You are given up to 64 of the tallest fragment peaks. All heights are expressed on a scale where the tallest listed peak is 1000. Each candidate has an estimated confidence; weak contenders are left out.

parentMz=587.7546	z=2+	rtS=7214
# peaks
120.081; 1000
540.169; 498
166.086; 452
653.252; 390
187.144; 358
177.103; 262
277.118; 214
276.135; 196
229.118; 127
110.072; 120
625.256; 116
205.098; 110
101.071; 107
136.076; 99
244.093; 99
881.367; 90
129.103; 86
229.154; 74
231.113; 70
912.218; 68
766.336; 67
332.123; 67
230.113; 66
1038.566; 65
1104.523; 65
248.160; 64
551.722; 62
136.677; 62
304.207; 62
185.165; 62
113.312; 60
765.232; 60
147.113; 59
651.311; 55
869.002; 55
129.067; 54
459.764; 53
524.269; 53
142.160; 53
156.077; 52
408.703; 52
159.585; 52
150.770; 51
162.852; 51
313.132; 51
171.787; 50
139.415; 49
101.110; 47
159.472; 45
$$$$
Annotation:
m/z 166.086: y1
m/z 540.169: b5
m/z 653.252: b6
m/z 766.336: b7
m/z 881.367: b8
m/z 276.135: y2-H2O
m/z 277.118: y2-NH3
m/z 625.256: a6
m/z 229.118: internal LD
m/z 244.093: internal DQ
m/z 101.071: immonium Q
m/z 110.072: immonium H
m/z 120.081: immonium F
Candidate: DDDHGILDQF (confident)
Monoisotopic mass: 1173.4938 Da; Intensity explained: 56%; Bond coverage: 5 of 9; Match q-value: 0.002; Protein match: PALM2-AKAP2 fusion protein (PALM2AKAP2, Q9Y2D5); Species: Homo sapiens; Stretches of unproven order: D1-G5

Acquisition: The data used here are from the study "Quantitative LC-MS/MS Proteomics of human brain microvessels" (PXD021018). The specimen is from Homo sapiens. The sample: material: brain microvessels; extract: tryptic peptides (FASP). The digesting enzyme was trypsin. The instrument in this experiment was Q Exactive HF; ions were fragmented by HCD.